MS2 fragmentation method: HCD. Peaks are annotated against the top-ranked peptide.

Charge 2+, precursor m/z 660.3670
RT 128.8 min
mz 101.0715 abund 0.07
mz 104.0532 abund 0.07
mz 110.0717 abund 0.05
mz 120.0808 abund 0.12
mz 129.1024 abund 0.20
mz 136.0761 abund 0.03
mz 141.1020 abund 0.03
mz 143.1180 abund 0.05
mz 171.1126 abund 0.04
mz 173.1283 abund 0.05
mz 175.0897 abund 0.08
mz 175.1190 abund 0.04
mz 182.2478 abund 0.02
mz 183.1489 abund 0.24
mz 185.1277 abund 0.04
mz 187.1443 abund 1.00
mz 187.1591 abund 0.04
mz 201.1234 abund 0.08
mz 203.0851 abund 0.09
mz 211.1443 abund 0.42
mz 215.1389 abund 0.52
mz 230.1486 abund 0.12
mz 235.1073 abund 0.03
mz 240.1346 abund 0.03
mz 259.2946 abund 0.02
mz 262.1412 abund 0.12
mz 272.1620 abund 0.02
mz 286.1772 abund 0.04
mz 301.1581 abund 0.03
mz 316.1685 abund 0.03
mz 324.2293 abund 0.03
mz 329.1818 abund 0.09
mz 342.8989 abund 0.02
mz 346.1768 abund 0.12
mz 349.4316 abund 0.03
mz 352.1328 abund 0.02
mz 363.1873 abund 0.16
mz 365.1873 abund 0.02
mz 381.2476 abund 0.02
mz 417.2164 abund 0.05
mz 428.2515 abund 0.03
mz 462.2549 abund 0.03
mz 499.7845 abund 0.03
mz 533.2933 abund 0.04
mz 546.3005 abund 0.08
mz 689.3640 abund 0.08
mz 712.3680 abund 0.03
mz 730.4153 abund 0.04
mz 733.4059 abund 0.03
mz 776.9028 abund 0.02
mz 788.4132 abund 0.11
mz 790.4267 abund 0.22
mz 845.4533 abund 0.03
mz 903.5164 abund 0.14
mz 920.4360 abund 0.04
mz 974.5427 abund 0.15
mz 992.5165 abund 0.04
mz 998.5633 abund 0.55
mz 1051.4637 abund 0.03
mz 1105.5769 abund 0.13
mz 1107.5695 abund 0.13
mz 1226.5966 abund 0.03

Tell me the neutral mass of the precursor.
1318.719 Da, obtained as 2 × (m/z − 1.00728).

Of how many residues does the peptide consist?
13 residues long.

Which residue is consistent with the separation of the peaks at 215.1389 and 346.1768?
The spacing of 131.0379 matches methionine (M), whose residue mass is 131.0405.

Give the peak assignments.
262.1412,y2
363.1873,y3
462.2549,y4
533.2933,y5
733.4059,y7
790.4267,y8
903.5164,y9
974.5427,y10
1105.5769,y11
215.1389,b2
346.1768,b3
417.2164,b4
187.1443,a2
143.1180,int LG-CO
171.1126,int LG
173.1283,int SL-CO
175.0897,int MA-CO
185.1277,int AL
201.1234,int SL
203.0851,int MA
230.1486,int TK
272.1620,int SLA
316.1685,int LMA
329.1818,int ALGS
104.0532,immonium M

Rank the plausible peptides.
- TLMALGSLAVTKN[Deamidated] (99%)

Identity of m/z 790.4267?
The m/z 790.4267 peak is y8, meaning the last 8 residues (GSLAVTKN), charge 1+.

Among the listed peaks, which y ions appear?
y2, y3, y4, y5, y7, y8, y9, y10 and y11.

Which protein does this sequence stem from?
Transgelin (TAGLN, Q01995), residues 129 to 141.

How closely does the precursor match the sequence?
The error is +2.1 ppm, given a calculated m/z of 660.3656.